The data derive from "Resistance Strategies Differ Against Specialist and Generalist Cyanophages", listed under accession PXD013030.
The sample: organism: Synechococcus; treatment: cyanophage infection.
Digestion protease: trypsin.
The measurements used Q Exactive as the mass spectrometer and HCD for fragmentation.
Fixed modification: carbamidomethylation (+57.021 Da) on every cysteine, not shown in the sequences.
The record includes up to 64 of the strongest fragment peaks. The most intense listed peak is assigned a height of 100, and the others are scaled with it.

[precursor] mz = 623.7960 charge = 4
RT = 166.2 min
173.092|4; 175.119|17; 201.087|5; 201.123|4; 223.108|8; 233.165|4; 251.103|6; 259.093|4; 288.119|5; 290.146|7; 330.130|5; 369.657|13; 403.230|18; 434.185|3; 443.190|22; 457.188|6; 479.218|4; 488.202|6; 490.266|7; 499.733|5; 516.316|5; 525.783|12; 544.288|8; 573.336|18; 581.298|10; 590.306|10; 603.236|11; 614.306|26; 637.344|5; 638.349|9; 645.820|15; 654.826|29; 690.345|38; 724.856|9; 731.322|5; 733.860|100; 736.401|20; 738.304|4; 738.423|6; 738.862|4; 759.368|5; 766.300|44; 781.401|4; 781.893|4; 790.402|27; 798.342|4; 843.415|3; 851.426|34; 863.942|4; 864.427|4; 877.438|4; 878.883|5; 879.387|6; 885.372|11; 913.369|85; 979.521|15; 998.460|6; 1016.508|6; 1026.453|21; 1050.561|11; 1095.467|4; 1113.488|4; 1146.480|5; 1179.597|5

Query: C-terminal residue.
It is arginine (R).

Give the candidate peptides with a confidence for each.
{"DTDRDYFLSAEEAKDYGLIDR": 0.99}

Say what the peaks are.
y13^2	733.860
b7	913.369
b6	766.300
y12^2	690.345
y7	851.426
y11^2	654.826
y14^2	790.402
b8	1026.453
y6	736.401
y5	573.336
y3	403.230
y1	175.119
y11-18^2	645.820
y8	979.521
y9^2	525.783
a7	885.372
b5	603.236
y9	1050.561
y10-18^2	581.298
y10^2	590.306
y13-18^2	724.856
y2	290.146
y8^2	490.266
b15^2 isotope	879.387
a8	998.460
b7^2	457.188
y4	516.316
b15^2	878.883
int(AE)	201.087
y10	1179.597
int(SAE)	288.119
int(AEE)	330.130
y19^3	759.368
y15^2	863.942
b9	1113.488
y14-17^2	781.893
int(EE)	259.093
int(LS)	201.123
b9-18	1095.467
y14-18^2	781.401
int(AE-28)	173.092
a6	738.304

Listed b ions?
b5, b6, b7, b8, b9 and b15.

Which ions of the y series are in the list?
y1, y2, y3, y4, y5, y6, y7, y8, y9, y10, y11, y12, y13, y14, y15 and y19.